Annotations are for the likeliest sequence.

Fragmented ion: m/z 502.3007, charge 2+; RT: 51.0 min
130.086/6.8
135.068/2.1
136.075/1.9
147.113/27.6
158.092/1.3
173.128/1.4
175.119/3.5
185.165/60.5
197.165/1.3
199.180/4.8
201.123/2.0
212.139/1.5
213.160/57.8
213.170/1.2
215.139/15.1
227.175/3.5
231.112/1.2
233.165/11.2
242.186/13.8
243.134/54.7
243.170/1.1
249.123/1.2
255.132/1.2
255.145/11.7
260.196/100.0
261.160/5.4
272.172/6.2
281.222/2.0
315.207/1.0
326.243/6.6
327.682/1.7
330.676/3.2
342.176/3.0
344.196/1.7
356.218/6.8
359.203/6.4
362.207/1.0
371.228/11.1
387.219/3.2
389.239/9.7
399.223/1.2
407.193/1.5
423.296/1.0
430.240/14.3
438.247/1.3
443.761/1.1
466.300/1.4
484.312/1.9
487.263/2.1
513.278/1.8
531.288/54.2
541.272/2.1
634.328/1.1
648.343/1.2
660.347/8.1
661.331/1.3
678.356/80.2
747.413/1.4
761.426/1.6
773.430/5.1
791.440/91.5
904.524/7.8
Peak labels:
- y1-NH3, 158.09
- y1, 175.12
- a2, 185.17
- internal-LL-CO, 199.18
- b2, 213.16
- internal-LL, 227.18
- internal-FT-H2O, 231.11
- internal-LF-CO, 233.17
- internal-FT, 249.12
- y2-NH3, 255.15
- internal-LF, 261.16
- y2, 272.17
- b3, 326.24
- y6-H2O(2+), 330.68
- y3-NH3, 342.18
- internal-LFT-H2O, 344.20
- y3, 359.20
- internal-LFT, 362.21
- y7-H2O(2+), 387.22
- internal-FTAS, 407.19
- y4, 430.24
- y8-H2O(2+), 443.76
- y5-H2O, 513.28
- y5, 531.29
- y6-H2O, 660.35
- y6-NH3, 661.33
- y6, 678.36
- y7-H2O, 773.43
- y7, 791.44
- y8, 904.52
Likeliest peptide: VLLFTASPR (99%)
Calculated monoisotopic mass: 1002.5862 Da | Error: +0.6 ppm | Backbone bonds with an ion: 8 of 8 | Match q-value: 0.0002 | Residues the ladder does not order: none

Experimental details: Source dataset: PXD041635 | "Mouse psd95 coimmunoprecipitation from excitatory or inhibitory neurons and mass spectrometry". Sample organism: Mus musculus. The sample: genotype: PSD95-GFP knock-in, Cre in vGAT inhibitory neurons; neuron type: inhibitory; extract: GFP nanobody pull-down of PSD95 complexes. The protein sample was treated with trypsin for digestion. Peptides were fragmented with HCD and the spectra were recorded on LTQ.